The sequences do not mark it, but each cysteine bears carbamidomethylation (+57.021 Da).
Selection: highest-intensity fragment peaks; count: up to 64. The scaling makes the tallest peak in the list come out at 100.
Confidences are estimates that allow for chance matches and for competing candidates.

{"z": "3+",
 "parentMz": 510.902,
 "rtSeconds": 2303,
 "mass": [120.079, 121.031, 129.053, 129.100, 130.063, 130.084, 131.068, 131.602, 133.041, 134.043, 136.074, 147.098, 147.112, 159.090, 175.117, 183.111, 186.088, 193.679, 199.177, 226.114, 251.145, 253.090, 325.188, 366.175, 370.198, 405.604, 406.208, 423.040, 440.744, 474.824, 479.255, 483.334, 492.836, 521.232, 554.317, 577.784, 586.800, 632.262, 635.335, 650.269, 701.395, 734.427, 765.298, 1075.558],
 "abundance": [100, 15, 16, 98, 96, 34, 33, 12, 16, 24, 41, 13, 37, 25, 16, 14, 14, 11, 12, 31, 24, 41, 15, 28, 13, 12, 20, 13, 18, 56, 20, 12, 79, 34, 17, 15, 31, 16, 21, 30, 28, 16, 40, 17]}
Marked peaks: [(129.100, "y1-H2O"), (130.084, "y1-NH3"), (133.041, "immonium C(cam)"), (147.112, "y1"), (159.090, "immonium W"), (199.177, "a2"), (366.175, "LHD internal"), (406.208, "y3"), (479.255, "b4"), (521.232, "y4"), (632.262, "y5-H2O"), (650.269, "y5"), (765.298, "y6")]
Proposed peptide: ILHDWTDEDCVK
ID confidence: 99%
Calculated monoisotopic mass: 1529.6820 Da
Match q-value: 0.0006
Measured neutral mass: 1529.684 Da
Order taken from the database: I1-D4, W5-T6, C10-V11

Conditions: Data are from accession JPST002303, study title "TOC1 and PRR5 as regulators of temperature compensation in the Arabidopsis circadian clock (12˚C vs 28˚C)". Source species: Arabidopsis thaliana. Protease used: trypsin. MS2 spectra: HCD, acquired on Orbitrap Exploris 480.